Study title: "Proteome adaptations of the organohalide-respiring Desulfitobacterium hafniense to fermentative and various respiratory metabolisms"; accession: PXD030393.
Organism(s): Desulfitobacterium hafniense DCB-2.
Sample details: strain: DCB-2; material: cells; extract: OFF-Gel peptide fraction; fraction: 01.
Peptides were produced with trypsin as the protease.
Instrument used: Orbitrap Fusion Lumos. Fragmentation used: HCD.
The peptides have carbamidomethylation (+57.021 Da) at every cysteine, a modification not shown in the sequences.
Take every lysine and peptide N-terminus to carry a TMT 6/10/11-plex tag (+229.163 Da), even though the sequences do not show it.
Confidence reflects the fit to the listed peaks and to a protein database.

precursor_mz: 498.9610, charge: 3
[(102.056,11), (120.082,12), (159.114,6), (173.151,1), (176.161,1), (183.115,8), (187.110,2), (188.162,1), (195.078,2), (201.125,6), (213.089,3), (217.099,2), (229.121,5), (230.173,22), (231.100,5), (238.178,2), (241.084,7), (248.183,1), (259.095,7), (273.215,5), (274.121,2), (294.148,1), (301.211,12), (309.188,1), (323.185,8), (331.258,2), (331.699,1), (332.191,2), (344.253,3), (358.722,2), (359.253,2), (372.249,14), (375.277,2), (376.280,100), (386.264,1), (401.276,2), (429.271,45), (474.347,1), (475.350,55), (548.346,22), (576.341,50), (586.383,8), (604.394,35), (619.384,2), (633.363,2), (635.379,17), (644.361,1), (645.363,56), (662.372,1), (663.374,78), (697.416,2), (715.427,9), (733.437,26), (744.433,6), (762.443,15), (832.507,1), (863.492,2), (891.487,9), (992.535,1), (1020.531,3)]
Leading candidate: AAGFSVEEVK
Chance of being right: 0.99
Modifications: only the fixed ones
Molecular formula: C62[13C]8H113N13[15N]2O20
Calculated monoisotopic mass: 1493.8495 Da
Precursor error: +7.8 ppm
Bond coverage: 9 of 9
Source protein: Putative cell wall binding repeat 2-containing protein (Dhaf_4483, B8FWI6)
Protein positions: 125-134
Order not shown by the fragments: none
Fragment annotation: {"102.056": "E immonium", "120.082": "F immonium", "159.114": "internal-SV-CO", "187.110": "internal-SV", "201.125": "internal-VE-CO", "229.121": "internal-VE", "230.173": "cleaved tag", "231.100": "internal-EE-CO", "238.178": "y2^2", "241.084": "internal-EE-H2O", "259.095": "internal-EE", "273.215": "a1", "301.211": "b1", "344.253": "a2", "359.253": "y1-NH3", "372.249": "b2", "376.280": "y1", "401.276": "a3", "429.271": "b3", "475.350": "y2", "548.346": "a4", "576.341": "b4", "586.383": "y3-H2O", "604.394": "y3", "635.379": "a5", "645.363": "b5-H2O", "663.374": "b5", "715.427": "y4-H2O", "733.437": "y4", "744.433": "b6-H2O", "762.443": "b6", "832.507": "y5", "863.492": "a7", "891.487": "b7", "992.535": "a8", "1020.531": "b8"}